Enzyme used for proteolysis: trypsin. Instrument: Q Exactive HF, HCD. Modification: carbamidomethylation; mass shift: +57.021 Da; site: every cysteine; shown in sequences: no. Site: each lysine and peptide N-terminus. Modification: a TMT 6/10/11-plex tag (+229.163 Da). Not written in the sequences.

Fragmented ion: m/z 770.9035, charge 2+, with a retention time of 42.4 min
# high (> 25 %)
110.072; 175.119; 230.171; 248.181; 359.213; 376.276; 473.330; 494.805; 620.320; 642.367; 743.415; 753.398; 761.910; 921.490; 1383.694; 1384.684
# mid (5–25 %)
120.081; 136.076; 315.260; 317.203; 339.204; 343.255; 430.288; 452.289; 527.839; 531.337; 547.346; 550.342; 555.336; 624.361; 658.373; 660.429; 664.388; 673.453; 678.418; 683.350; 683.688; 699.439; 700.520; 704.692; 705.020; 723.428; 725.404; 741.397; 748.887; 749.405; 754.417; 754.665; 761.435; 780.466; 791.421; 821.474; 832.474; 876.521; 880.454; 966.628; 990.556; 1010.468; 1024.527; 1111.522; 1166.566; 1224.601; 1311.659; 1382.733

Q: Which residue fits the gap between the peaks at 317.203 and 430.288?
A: Spacing 113.085 -> leucine or isoleucine (L/I), residue mass 113.084.

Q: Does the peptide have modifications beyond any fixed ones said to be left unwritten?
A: Nope.

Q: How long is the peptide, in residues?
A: A total of 11 residues.

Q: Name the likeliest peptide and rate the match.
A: SLTFQDMNLSR
Probability: 99%

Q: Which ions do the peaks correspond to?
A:
- 120.08: Imm-F
- 175.12: y1
- 230.17: intact tag
- 317.20: b1
- 430.29: b2
- 531.34: b3
- 620.32: y5
- 921.49: b6
- 1010.47: y8
- 1111.52: y9
- 1166.57: b8
- 1224.60: y10

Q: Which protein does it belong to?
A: Probable ATP-dependent RNA helicase DDX27 (Ddx27, B1H269), residues 183 to 193.